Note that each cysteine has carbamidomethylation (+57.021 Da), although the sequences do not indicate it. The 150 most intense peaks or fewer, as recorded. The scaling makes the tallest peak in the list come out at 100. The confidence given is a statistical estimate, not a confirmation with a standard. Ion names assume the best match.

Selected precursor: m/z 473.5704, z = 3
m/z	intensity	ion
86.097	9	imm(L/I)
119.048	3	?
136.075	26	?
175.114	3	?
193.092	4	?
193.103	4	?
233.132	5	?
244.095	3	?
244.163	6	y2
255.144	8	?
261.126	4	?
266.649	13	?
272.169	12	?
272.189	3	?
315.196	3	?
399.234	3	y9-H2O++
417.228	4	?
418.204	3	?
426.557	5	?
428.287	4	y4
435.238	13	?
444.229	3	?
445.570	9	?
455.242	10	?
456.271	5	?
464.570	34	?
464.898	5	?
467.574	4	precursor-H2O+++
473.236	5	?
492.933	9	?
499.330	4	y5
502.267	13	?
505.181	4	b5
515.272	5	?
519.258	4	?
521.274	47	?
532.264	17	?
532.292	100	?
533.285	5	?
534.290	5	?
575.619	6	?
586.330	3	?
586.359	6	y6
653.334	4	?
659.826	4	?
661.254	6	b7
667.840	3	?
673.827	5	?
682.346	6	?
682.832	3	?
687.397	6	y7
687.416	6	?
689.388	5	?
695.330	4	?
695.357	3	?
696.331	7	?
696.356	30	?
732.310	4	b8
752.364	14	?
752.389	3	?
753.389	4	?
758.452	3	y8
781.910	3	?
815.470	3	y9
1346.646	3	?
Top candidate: CTGGEVGATSALAPK
How sure: 90%
Modified residues: only the fixed ones
Elemental formula: C58H99N17O22S
Precursor error: +1.6 ppm
Explained intensity: 11%
Bond coverage: 8 of 14
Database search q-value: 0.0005
Precursor neutral mass: 1417.689 Da

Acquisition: Material from Homo sapiens was analysed. Tryptic peptides from 4 µg cell lysate, injected onto 2 m monolithic silica C18 capillary column (100 µm i.d.), 8 h gradient at 500 nL/min, TripleTOF 5600. The sample: material: induced pluripotent stem cells; strain: 32R1-P32. The digesting enzyme was trypsin. What were the spectra measured on? TripleTOF 5600.